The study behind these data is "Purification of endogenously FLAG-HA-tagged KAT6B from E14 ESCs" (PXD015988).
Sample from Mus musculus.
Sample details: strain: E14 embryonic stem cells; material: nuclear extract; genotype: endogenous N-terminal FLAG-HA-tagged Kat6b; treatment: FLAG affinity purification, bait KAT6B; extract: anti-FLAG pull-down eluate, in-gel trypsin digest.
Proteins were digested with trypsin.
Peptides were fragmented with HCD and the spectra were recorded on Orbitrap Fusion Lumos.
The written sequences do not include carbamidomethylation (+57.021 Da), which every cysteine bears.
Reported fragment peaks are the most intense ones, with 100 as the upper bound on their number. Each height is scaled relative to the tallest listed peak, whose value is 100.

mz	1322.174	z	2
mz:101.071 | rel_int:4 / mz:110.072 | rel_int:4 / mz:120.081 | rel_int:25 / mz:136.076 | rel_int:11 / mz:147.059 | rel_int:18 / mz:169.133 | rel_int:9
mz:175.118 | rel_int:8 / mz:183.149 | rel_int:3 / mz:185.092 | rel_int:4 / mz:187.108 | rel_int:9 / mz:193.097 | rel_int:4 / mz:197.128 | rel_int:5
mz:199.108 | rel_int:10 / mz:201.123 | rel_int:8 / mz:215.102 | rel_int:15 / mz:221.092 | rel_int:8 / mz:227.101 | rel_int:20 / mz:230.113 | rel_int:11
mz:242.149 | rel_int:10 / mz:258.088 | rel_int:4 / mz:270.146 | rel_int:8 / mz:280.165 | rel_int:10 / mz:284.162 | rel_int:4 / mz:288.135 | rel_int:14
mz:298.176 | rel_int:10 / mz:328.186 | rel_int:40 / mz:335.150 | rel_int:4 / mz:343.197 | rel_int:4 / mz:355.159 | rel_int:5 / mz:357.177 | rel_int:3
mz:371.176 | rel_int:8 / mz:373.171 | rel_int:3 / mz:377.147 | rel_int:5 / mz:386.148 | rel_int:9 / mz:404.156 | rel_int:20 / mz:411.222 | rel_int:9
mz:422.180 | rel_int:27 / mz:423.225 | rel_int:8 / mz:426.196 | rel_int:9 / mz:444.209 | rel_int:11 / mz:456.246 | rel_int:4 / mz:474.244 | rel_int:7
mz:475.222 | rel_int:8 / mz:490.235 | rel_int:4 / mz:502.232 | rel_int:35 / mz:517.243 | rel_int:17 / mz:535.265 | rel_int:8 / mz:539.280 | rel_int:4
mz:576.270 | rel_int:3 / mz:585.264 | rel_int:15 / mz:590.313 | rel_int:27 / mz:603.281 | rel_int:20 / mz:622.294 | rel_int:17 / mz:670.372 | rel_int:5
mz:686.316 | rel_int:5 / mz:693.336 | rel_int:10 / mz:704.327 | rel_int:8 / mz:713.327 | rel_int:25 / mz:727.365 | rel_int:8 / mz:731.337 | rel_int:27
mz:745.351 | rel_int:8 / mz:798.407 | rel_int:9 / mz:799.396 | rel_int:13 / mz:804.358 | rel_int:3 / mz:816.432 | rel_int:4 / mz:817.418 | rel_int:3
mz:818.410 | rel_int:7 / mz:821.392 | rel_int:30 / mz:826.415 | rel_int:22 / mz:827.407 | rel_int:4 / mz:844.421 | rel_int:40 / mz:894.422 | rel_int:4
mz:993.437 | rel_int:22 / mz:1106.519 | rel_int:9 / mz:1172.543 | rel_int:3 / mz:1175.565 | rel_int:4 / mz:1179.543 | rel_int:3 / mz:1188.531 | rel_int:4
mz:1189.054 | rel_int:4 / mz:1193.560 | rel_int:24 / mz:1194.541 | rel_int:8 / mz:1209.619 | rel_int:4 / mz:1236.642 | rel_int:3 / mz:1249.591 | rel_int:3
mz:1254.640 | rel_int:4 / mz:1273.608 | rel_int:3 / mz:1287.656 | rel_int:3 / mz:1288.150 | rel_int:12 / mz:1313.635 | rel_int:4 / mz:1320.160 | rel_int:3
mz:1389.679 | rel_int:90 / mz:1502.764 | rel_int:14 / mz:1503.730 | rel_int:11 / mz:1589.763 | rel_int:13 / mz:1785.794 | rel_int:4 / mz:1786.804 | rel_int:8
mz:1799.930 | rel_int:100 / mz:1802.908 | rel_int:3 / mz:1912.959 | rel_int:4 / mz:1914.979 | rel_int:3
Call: [Acetyl]-GVLM[Oxidation]TQSPLSLPVRLGDQASISCR
Posterior probability: 90%
Molecular formula: C111H191N33O37S2 | Calculated mass: 2642.3520 Da | Backbone bonds with an ion: 10 of 23 | From protein: Anti-HIV fusion peptide monocolonal anitbody light chain vFP7.04 (A0A2S0DFI8) | Taxon: Mus musculus
Annotation: 101.071 Imm-Q | 175.118 y1 | 199.108 b2 | 335.150 y2 | 422.180 y3 | 535.265 y4 | 622.294 y5 | 693.336 y6 | 804.358 y7-17 | 821.392 y7 | 993.437 y9 | 1106.519 y10